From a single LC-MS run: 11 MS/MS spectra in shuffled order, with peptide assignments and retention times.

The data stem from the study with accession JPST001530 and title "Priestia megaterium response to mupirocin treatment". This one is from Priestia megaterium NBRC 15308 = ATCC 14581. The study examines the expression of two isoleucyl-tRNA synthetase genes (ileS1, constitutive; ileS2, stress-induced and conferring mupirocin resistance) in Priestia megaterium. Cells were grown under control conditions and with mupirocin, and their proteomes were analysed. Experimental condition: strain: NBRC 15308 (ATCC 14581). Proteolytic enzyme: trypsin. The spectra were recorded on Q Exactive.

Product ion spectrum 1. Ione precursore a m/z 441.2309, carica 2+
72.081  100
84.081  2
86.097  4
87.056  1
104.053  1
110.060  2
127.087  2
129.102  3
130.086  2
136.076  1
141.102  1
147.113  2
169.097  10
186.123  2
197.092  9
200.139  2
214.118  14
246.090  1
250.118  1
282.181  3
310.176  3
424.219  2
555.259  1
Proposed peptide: VNIMNYK
Est. probability: 0.99
Other contenders: -
Peaks accounted for: 72.081 [immonium V], 214.118 [b2], 197.092 [b2-NH3], 86.097 [immonium L/I], 129.102 [y1-H2O], 310.176 [y2], 84.081 [immonium K-NH3], 147.113 [y1], 130.086 [y1-NH3], 186.123 [a2], 424.219 [y3], 87.056 [immonium N], 104.053 [immonium M], 246.090 [internal MN], 555.259 [y4], 136.076 [immonium Y]
RT (min): 33.5

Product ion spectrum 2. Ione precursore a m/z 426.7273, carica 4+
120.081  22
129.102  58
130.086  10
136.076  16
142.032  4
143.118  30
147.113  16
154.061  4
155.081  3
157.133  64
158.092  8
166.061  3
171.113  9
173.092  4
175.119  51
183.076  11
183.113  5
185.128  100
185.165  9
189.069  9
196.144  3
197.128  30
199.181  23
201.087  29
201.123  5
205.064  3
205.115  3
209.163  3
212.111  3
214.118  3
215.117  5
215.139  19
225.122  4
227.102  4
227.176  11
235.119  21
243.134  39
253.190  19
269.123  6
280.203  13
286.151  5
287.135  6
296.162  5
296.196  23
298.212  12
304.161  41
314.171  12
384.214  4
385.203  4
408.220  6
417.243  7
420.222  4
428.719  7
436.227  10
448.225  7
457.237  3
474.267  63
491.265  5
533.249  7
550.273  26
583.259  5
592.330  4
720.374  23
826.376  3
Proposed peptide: KYGSVPHSGFGLGLER
Est. probability: 0.99
Other contenders: -
Peaks accounted for: 474.267 [y4], 175.119 [y1], 304.161 [y2], 550.273 [b11-H2O++], 120.081 [immonium F], 136.076 [immonium Y], 158.092 [y1-NH3], 448.225 [b9-H2O++], 417.243 [y3], 428.719 [b8++], 287.135 [y2-NH3], 583.259 [internal PHSGFG], 286.151 [b8+++], 385.203 [b7++]
RT (min): 39.1

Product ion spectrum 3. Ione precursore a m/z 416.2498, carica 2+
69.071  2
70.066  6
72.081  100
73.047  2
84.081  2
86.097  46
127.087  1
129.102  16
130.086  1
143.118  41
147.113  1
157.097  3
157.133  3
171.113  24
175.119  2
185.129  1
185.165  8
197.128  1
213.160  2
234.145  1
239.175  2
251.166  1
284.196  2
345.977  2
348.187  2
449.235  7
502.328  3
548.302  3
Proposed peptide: VAIVTGGSK
Est. probability: 0.99
Other contenders: -
Peaks accounted for: 72.081 [immonium V], 86.097 [immonium L/I], 143.118 [a2], 171.113 [b2], 129.102 [y1-H2O], 185.165 [internal IV-CO], 449.235 [y5], 157.133 [internal AI-CO], 548.302 [y6], 84.081 [immonium K-NH3], 348.187 [y4], 213.160 [internal IV], 284.196 [b3], 130.086 [y1-NH3], 147.113 [y1], 234.145 [y2], 185.129 [internal AI]
RT (min): 17.3

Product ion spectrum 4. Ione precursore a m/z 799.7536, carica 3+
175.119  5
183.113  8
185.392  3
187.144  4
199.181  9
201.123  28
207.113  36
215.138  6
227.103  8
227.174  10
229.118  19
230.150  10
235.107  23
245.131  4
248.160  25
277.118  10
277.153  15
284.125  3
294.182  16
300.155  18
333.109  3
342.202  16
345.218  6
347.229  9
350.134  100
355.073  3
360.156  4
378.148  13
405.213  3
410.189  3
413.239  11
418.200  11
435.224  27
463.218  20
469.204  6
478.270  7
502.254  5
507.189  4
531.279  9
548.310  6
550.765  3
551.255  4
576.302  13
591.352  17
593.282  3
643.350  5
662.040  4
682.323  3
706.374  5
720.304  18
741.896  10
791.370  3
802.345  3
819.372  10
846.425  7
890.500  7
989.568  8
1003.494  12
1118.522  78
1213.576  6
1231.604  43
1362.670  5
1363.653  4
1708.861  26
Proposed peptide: YADIIIPEGGQNHVAIDLMVTK
Est. probability: 0.99
Other contenders: -
Peaks accounted for: 350.134 [b3], 207.113 [a2], 435.224 [a4], 1708.861 [y16], 248.160 [y2], 235.107 [b2], 463.218 [b4], 300.155 [internal ADI], 591.352 [y5], 342.202 [internal DII], 576.302 [b5], 413.239 [internal ADII], 230.150 [y2-H2O], 741.896 [y14++], 347.229 [y3], 989.568 [y9], 478.270 [y4], 890.500 [y8], 469.204 [internal PEGGQ], 548.310 [a5], 706.374 [y6], 360.156 [internal DLM], 284.125 [internal PEG]
RT (min): 91.8

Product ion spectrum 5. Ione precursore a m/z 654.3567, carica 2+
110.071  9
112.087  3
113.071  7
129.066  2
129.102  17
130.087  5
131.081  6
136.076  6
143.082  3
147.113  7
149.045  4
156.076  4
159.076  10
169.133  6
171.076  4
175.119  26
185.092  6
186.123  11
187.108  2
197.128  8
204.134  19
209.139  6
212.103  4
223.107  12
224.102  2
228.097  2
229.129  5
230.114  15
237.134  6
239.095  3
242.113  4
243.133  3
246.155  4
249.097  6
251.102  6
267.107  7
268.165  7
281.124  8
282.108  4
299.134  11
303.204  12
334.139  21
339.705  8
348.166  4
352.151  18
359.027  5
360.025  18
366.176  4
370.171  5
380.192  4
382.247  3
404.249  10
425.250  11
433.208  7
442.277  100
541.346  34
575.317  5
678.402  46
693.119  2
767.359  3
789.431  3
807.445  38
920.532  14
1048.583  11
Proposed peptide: ASTGAIEHVPVAR
Est. probability: 0.99
Other contenders: -
Peaks accounted for: 442.277 [y4], 678.402 [y6], 807.445 [y7], 541.346 [y5], 175.119 [y1], 230.114 [internal TGA], 920.532 [y8], 425.250 [y4-NH3], 299.134 [b4-H2O], 1048.583 [y10], 159.076 [b2], 110.071 [immonium H], 197.128 [internal VP], 339.705 [y6++], 268.165 [internal PVA], 267.107 [internal EH], 209.139 [internal HV-CO], 249.097 [internal EH-H2O], 237.134 [internal HV], 131.081 [a2], 169.133 [internal VP-CO], 370.171 [b5-H2O], 229.129 [y2-NH3], 575.317 [y11++], 246.155 [y2], 242.113 [b3-H2O], 380.192 [internal IEH], 366.176 [internal EHV], 348.166 [internal EHV-H2O], 212.103 [internal TGA-H2O], 789.431 [y7-H2O], 112.087 [immonium R-NH3], 767.359 [b8], 243.133 [internal IE], 129.066 [internal GA]
RT (min): 21.8

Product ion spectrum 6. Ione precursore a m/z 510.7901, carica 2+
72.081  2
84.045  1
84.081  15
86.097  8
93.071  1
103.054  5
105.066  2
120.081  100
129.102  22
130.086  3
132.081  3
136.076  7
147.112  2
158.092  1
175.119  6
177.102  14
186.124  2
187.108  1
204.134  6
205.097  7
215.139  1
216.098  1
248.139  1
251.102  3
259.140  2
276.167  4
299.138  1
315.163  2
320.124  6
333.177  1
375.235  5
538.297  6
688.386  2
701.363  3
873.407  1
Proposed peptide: GFKEILEGK
Est. probability: 0.99
Other contenders: -
Peaks accounted for: 120.081 [immonium F], 129.102 [y1-H2O], 84.081 [immonium K-NH3], 177.102 [a2], 86.097 [immonium L/I], 205.097 [b2], 204.134 [y2], 130.086 [y1-NH3], 315.163 [y3-H2O], 186.124 [y2-H2O], 147.112 [y1], 688.386 [y6], 333.177 [y3], 187.108 [y2-NH3], 84.045 [immonium E-H2O]
Further peaks fit a co-eluting peptide: FGDYYVTR, 2+, precursor 510.74. Ions: 175.119 [y1], 276.167 [y2], 320.124 [b3], 375.235 [y3], 538.297 [y4], 701.363 [y5], 873.407 [y7]
RT (min): 39.5

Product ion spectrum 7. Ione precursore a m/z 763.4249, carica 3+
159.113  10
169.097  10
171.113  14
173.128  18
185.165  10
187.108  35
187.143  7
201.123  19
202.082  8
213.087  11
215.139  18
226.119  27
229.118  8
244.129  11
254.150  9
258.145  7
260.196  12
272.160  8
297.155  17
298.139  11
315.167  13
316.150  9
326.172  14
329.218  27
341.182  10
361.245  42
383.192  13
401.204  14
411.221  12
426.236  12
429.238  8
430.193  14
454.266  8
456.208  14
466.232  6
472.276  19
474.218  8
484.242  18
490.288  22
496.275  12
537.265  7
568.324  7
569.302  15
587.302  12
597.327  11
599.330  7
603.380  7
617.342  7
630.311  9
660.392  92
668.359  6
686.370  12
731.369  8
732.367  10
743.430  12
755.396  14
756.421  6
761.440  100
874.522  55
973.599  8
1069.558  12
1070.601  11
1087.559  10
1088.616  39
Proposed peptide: VSGITDLSLNSIDVLTGIETLK
Est. probability: 0.99
Other contenders: -
Peaks accounted for: 761.440 [y7], 660.392 [y6], 874.522 [y8], 361.245 [y3], 1088.616 [y10], 187.108 [b2], 226.119 [b3-H2O], 490.288 [y4], 201.123 [internal LS], 472.276 [y4-H2O], 173.128 [internal LS-CO], 215.139 [internal IT], 297.155 [internal SLN-H2O], 401.204 [internal TGIE], 430.193 [internal NSID], 755.396 [b8-H2O], 171.113 [internal GI], 315.167 [internal SLN], 686.370 [b7], 743.430 [y7-H2O], 260.196 [y2], 1069.558 [b11-H2O], 244.129 [b3], 298.139 [internal DLS-H2O], 1070.601 [y10-H2O], 159.113 [a2], 1087.559 [b11], 169.097 [b2-H2O], 254.150 [internal GIT-H2O], 316.150 [internal DLS], 272.160 [internal GIT], 973.599 [y9], 202.082 [internal NS], 429.238 [internal DLSL], 229.118 [internal DL], 187.143 [internal IT-CO], 258.145 [internal SGI], 668.359 [b7-H2O]
RT (min): 106.1

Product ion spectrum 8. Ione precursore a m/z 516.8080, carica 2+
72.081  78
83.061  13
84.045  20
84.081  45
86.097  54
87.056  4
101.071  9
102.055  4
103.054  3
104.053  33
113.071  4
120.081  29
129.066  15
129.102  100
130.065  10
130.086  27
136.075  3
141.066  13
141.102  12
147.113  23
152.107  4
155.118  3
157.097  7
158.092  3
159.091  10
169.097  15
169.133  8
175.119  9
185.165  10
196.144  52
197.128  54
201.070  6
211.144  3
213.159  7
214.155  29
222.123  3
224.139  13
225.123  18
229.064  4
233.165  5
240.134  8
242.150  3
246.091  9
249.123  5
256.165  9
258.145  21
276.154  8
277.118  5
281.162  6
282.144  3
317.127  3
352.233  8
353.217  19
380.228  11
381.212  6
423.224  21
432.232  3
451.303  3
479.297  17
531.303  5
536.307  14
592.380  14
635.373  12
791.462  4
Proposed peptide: QLGVVLFEK
Est. probability: 0.99
Other contenders: -
Peaks accounted for: 129.102 [y1-H2O], 72.081 [immonium V], 86.097 [immonium L/I], 84.081 [immonium K-NH3], 120.081 [immonium F], 214.155 [a2], 130.086 [y1-NH3], 147.113 [y1], 423.224 [y3], 258.145 [y2-H2O], 84.045 [immonium E-H2O], 225.123 [b2-NH3], 479.297 [b5-H2O], 536.307 [y4], 592.380 [b6-H2O], 224.139 [b2-H2O], 635.373 [y5], 380.228 [b4-H2O], 185.165 [internal VL-CO], 101.071 [a1], 256.165 [internal GVV], 276.154 [y2], 157.097 [internal GV], 213.159 [internal VL], 381.212 [b4-NH3], 281.162 [b3-H2O], 277.118 [internal FE], 249.123 [internal FE-CO], 102.055 [immonium E], 791.462 [y7], 242.150 [b2], 282.144 [b3-NH3]
RT (min): 68.8

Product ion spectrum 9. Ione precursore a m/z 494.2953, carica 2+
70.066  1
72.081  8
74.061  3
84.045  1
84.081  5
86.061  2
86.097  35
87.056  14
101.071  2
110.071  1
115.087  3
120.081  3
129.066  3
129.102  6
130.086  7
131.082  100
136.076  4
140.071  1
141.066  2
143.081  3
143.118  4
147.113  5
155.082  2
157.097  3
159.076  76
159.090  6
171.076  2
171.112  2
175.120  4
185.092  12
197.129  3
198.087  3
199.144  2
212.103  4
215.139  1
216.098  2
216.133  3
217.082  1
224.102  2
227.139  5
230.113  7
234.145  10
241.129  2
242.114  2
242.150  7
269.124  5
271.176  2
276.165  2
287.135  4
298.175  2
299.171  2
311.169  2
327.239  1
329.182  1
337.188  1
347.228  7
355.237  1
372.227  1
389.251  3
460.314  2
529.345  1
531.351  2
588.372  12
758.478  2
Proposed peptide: SAAGLGAILSK
Est. probability: 0.99
Other contenders: -
Peaks accounted for: 131.082 [a2], 159.076 [b2], 86.097 [immonium L/I], 588.372 [y6], 234.145 [y2], 230.113 [b3], 242.150 [internal AGL], 347.228 [y3], 130.086 [y1-NH3], 129.102 [y1-H2O], 269.124 [b4-H2O], 84.081 [immonium K-NH3], 147.113 [y1], 287.135 [b4], 143.118 [internal GL-CO], 212.103 [b3-H2O], 129.066 [internal AG], 143.081 [internal AA], 216.133 [y2-H2O], 115.087 [internal AA-CO], 141.066 [b2-H2O], 171.112 [internal GL], 460.314 [y4], 758.478 [y8], 299.171 [internal AGLG], 531.351 [y5], 101.071 [internal AG-CO], 355.237 [internal LGAI]
RT (min): 52.4

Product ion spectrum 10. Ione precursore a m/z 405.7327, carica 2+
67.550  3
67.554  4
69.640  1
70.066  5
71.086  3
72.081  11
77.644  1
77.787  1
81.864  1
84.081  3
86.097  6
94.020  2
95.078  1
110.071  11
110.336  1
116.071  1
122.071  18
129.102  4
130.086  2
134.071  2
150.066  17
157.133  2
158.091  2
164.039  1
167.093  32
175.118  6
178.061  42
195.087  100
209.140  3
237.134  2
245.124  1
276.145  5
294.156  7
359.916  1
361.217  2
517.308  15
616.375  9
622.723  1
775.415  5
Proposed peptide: GHVGVVSR
Est. probability: 0.95
Other contenders: -
Peaks accounted for: 195.087 [b2], 167.093 [a2], 517.308 [y5], 110.071 [immonium H], 72.081 [immonium V], 616.375 [y6], 294.156 [b3], 175.118 [y1], 276.145 [b3-H2O], 209.140 [internal HV-CO], 158.091 [y1-NH3], 361.217 [y3], 237.134 [internal HV], 245.124 [y2-NH3]
RT (min): 13.4

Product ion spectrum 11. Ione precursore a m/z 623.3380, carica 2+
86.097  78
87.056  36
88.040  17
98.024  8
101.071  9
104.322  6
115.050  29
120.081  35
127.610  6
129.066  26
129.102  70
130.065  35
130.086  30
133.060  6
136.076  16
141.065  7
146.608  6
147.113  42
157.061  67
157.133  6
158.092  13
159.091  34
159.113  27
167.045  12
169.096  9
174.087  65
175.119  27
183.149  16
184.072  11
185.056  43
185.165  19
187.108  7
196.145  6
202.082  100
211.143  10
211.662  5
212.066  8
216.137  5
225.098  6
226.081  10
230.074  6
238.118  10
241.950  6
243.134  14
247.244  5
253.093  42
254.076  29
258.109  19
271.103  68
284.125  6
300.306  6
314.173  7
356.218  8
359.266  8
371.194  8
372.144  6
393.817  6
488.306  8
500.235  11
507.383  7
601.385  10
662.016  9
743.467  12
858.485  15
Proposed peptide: NSSVDAALELVK
Est. probability: 0.95
Other contenders: -
Peaks accounted for: 202.082 [b2], 86.097 [immonium L/I], 129.102 [y1-H2O], 271.103 [b3-H2O], 174.087 [a2], 185.056 [b2-NH3], 147.113 [y1], 87.056 [a1], 130.086 [y1-NH3], 159.113 [internal SV-CO], 258.109 [internal DAA], 88.040 [immonium D], 858.485 [y8], 243.134 [internal LE], 743.467 [y7], 184.072 [b2-H2O], 601.385 [y5], 169.096 [internal SV-H2O], 488.306 [y4], 359.266 [y3], 356.218 [internal LEL], 371.194 [internal DAAL], 314.173 [internal ALE], 187.108 [internal SV]
RT (min): 70.4